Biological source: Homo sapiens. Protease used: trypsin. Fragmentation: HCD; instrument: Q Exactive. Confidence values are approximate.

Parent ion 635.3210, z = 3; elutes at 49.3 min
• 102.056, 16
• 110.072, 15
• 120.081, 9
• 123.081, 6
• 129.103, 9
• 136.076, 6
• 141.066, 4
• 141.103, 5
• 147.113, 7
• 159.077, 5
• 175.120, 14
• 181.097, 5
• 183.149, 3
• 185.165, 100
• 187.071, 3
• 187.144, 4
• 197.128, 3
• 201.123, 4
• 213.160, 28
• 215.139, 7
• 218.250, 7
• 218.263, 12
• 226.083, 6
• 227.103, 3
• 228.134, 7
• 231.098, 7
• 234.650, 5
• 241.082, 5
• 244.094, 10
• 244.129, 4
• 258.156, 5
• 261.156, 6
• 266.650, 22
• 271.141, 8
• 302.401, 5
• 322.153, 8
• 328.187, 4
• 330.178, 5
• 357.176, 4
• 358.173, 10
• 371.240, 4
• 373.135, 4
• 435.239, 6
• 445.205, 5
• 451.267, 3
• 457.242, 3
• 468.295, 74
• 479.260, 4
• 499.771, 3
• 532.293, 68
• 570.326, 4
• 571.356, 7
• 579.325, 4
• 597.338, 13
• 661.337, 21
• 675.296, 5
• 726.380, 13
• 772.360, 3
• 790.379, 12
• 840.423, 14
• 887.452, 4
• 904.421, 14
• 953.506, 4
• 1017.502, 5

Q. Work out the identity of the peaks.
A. {"y_1": 175.120, "y_2": 322.153, "y_3": 435.239, "y_4": 532.293, "y_4^2": 266.650, "y_5": 661.337, "y_6": 790.379, "y_7": 904.421, "y_8": 1017.502, "b_2": 213.160, "b_3": 328.187, "b_4": 570.326, "b_7": 887.452, "y_2-64": 258.156, "y_3-64": 371.240, "y_4-64": 468.295, "y_4-64^2": 234.650, "y_5-64": 597.338, "y_6-64": 726.380, "y_6-18": 772.360, "y_7-64": 840.423, "y_8-64": 953.506, "a_2": 185.165, "internal-NE-18": 226.083, "internal-EP": 227.103, "internal-LN": 228.134, "internal-TE": 231.098, "internal-NE": 244.094, "internal-K(gg)S": 330.178, "internal-ELN": 357.176, "internal-DK(gg)": 358.173, "internal-NEE": 373.135, "internal-DK(gg)S": 445.205, "internal-VDK(gg)": 457.242, "imm E": 102.056}

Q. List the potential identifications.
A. LVDK(gg)STELNEEPLM(ox)R, 99%